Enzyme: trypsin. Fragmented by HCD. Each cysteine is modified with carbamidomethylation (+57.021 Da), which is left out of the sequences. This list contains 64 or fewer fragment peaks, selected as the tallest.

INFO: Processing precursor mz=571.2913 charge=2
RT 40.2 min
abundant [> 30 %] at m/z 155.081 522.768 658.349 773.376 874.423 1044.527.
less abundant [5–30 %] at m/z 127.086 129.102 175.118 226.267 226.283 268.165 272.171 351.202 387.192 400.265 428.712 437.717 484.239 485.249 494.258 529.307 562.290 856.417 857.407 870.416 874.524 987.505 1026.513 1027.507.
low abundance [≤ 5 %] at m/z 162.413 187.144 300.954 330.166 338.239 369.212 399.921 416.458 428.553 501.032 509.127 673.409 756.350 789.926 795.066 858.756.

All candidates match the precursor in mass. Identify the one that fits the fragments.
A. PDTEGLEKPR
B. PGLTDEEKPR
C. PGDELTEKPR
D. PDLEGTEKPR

Which one? B, PGLTDEEKPR. Number of matched b and y ions: 8 for A, 18 for B, 11 for C and 8 for D.

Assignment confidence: high, 90%
What each peak is:
| m/z | ion |
|---|---|
| 127.086 | a2 |
| 155.081 | b2 |
| 175.118 | y1 |
| 268.165 | b3 |
| 272.171 | y2 |
| 330.166 | internal LTD |
| 351.202 | b4-18 |
| 369.212 | b4 |
| 387.192 | y6^2 |
| 400.265 | y3 |
| 428.712 | y7-18^2 |
| 437.717 | y7^2 |
| 484.239 | b5 |
| 485.249 | y8-18^2 |
| 494.258 | y8^2 |
| 522.768 | y9^2 |
| 529.307 | y4 |
| 562.290 | p-18^2 |
| 658.349 | y5 |
| 756.350 | y6-17 |
| 773.376 | y6 |
| 856.417 | y7-18 |
| 870.416 | b8 |
| 874.423 | y7 |
| 987.505 | y8 |
| 1026.513 | y9-18 |
| 1027.507 | y9-17 |
| 1044.527 | y9 |